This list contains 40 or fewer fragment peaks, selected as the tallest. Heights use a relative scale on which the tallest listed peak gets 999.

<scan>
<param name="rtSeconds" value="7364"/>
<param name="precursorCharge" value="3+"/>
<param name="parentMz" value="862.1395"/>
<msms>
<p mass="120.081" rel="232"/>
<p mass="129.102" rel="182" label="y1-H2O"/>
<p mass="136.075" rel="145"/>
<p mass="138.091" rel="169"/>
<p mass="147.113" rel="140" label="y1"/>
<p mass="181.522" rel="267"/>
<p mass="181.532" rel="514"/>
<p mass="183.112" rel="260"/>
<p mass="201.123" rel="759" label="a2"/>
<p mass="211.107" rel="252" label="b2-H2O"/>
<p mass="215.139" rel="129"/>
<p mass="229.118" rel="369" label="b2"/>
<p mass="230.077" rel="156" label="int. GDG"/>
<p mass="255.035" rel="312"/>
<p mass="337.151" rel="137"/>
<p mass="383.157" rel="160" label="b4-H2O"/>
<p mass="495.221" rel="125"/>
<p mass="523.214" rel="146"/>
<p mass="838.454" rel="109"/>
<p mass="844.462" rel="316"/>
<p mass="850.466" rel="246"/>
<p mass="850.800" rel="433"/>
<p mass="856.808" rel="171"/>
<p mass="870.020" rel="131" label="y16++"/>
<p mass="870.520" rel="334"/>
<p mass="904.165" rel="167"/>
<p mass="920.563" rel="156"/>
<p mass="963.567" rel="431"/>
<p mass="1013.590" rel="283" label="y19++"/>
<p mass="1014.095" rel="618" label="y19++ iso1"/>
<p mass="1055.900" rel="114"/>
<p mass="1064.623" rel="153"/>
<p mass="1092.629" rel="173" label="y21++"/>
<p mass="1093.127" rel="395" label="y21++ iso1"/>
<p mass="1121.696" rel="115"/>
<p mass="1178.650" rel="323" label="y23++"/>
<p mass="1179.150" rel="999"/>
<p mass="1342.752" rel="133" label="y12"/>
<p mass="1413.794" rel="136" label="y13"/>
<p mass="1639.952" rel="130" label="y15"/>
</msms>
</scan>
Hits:
* EVGDGTTSVVIIAAELLKNADELVK - good, 90%
Precursor mass error: -1.6 ppm; Share of listed intensity explained: 41%; Backbone bonds with an ion: 8 of 24; Source protein: T-complex protein 1 subunit alpha (TCP1, P17987); Location: 85-109; Protein's organism: Homo sapiens; Neutral mass: 2583.397 Da; Stretches of unproven order: E1-V2, G3-D4, G5-T6, T7-V9, A14-V24

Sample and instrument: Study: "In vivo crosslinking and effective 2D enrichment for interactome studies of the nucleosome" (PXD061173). Material from Homo sapiens was analysed. Recorded for this sample: strain: K562; material: whole cells; treatment: in vivo crosslinking with DSBSO; dose: 2 mM DSBSO; extract: DBCO bead affinity enrichment of crosslinked peptides, size exclusion fractionation; fraction: SEC fraction 9. The proteins were cleaved with trypsin. Acquired on Orbitrap Eclipse with HCD.